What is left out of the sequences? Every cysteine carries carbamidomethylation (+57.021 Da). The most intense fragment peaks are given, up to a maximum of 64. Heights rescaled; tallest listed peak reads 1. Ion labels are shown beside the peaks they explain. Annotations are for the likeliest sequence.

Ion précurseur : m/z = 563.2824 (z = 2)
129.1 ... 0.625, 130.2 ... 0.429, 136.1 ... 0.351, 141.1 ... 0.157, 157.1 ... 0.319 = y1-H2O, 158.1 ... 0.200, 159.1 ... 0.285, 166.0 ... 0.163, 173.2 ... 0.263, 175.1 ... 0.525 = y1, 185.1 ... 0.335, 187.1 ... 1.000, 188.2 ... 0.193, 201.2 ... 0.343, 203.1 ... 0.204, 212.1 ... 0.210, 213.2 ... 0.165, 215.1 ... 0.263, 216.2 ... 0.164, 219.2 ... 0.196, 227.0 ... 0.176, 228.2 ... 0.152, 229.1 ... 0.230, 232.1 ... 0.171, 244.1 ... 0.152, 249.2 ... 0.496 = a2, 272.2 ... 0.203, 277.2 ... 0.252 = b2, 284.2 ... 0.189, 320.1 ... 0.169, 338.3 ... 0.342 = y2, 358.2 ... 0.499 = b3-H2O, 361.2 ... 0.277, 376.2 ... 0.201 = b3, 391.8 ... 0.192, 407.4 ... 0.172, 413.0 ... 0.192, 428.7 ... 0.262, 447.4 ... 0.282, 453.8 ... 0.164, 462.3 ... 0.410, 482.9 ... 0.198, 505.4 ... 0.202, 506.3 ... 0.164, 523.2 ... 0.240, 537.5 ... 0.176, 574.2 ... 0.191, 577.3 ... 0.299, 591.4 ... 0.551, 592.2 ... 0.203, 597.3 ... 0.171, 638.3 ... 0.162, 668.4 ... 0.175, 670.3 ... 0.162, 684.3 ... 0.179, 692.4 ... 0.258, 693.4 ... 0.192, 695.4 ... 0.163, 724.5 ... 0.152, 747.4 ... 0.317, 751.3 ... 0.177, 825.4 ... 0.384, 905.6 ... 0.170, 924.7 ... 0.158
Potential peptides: {"YLVPEADYR": "50%", "TLENYFPNK": "25%"}
The evidence is split between these peptides.
Observed mass: 1124.550 Da

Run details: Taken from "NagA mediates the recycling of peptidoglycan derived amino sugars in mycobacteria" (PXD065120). Sample species: Mycolicibacterium smegmatis. Sample conditions: material: whole cells; medium: Middlebrook 7H9; time: mid-exponential phase (OD600 0.8); genotype: wild type. Cleaved with trypsin. The instrument was Orbitrap Fusion. Fragment masses are of low resolution, good to about 0.5 m/z.